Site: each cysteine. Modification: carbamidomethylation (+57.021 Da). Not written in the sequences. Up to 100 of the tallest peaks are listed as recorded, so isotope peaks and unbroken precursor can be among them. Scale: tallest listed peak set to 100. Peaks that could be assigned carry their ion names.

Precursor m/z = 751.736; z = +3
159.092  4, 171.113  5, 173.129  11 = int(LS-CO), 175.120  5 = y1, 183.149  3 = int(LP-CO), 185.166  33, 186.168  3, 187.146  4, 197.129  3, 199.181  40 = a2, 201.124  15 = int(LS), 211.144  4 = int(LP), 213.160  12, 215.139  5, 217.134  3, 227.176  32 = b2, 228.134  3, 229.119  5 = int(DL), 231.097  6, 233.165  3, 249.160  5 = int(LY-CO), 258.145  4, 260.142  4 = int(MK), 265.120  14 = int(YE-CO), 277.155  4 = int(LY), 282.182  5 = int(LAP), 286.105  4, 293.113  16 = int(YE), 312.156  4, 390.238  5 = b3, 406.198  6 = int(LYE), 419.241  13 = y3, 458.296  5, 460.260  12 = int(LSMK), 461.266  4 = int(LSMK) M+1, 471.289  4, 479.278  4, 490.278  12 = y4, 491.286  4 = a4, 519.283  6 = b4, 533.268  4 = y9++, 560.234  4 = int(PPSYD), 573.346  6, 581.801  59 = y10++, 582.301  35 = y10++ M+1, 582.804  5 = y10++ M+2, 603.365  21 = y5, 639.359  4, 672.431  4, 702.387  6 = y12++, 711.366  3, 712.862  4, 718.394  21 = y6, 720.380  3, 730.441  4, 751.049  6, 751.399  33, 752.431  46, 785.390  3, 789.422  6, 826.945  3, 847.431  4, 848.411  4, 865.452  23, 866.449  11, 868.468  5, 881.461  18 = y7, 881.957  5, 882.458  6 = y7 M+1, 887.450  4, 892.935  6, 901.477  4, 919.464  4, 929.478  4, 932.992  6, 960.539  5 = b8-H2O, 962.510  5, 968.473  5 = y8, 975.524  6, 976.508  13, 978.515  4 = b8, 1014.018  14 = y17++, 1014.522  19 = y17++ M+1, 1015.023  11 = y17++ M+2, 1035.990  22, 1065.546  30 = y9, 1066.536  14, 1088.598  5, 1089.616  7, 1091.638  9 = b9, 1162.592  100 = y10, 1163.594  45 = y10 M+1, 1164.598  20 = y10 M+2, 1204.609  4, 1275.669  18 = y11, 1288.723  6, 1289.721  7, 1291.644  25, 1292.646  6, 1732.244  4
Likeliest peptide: ILYELSMKLPPSYDLAPFR
Confidence in the match: 99%
Calculated mass: 2252.1915 Da | Explained intensity: 61% | Bonds covered: 14 of 18 | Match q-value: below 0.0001 | Source protein: Peroxisomal sarcosine oxidase (Pipox, Q9D826) | Organism: Mus musculus

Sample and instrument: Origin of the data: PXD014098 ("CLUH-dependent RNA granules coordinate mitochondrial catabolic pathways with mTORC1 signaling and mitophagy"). Species of origin: Mus musculus. Sample details: material: primary hepatocytes; genotype: liver-specific Cluh knockout. The peptides come from proteins digested with trypsin. Instrument: Q Exactive, HCD.